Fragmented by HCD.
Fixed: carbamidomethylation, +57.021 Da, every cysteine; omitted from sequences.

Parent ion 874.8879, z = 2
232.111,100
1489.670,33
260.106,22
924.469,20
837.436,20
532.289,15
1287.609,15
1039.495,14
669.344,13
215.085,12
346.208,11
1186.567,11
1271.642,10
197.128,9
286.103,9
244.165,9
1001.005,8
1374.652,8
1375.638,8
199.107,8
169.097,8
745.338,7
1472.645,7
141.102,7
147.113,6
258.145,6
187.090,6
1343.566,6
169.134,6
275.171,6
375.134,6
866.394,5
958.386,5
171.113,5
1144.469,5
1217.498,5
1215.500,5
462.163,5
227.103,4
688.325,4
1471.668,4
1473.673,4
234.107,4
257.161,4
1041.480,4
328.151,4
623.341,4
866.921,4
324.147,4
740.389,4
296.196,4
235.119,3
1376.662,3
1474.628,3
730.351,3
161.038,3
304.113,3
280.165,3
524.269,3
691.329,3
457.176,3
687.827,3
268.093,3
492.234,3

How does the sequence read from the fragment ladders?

The precursor is at m/z 874.8879, its charge is 2+, and its neutral mass is 1747.761 Da.

Here is the y series, read from the C-terminus and starting from water plus a proton (19.018):
y1 147.113: +128.095 = K
y2 275.171: +128.058 = Q
y3 346.208: +71.037 = A
y4 532.289: +186.081 = W
y5 669.344: +137.055 = H
y6 740.389: +71.045 = A
y7 837.436: +97.047 = P
y8 924.469: +87.033 = S
y9 1039.495: +115.026 = D
y10 1186.567: +147.072 = F
y11 1287.609: +101.042 = T
y12 1374.652: +87.043 = S
y13 1489.670: +115.018 = maybe D
From the last y ion to the whole peptide (MH+): 259.10 = maybe C(+57.02) + V, or M + Q; order not shown

From the N-terminus, the b series, with one proton (1.007) as its origin:
b2 260.106: +259.099 = maybe C(+57.02) + V, or M + Q; order not shown
b3 375.134: +115.028 = maybe D
b4 462.163: +87.029 = S
b(n) 1217.498: +755.335 = a gap, not read here

Combined: <259.099><115.028>STFDSPAHWAQK. These steps give only the mass of each gap.

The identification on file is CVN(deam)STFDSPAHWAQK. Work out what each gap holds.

C(cam)V weighs 259.099, for the gap of 259.099.
N(deam) weighs 115.027, for the gap of 115.028.
Calculated mass 1747.762 Da; observed 1747.761 Da.

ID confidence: 99%
Fragment matches: a2 = 232.11 | y13 = 1489.67 | b2 = 260.11 | y8 = 924.47 | y7 = 837.44 | y4 = 532.29 | y11 = 1287.61 | y9 = 1039.50 | y5 = 669.34 | y3 = 346.21 | y10 = 1186.57 | internal-N(deam)ST-H2O = 286.10 | y12 = 1374.65 | internal-PA = 169.10 | y13²⁺ = 745.34 | y13-NH3 = 1472.65 | internal-PA-CO = 141.10 | y1 = 147.11 | y2-NH3 = 258.15 | y2 = 275.17 | b3 = 375.13 | b11 = 1217.50 | b4 = 462.16 | y12²⁺+i = 688.33 | y13-H2O = 1471.67 | y2-H2O = 257.16 | internal-HW = 324.15 | y6 = 740.39 | internal-N(deam)ST = 304.11 | internal-PAHWAQ = 691.33 | y12²⁺ = 687.83 | internal-PAHW = 492.23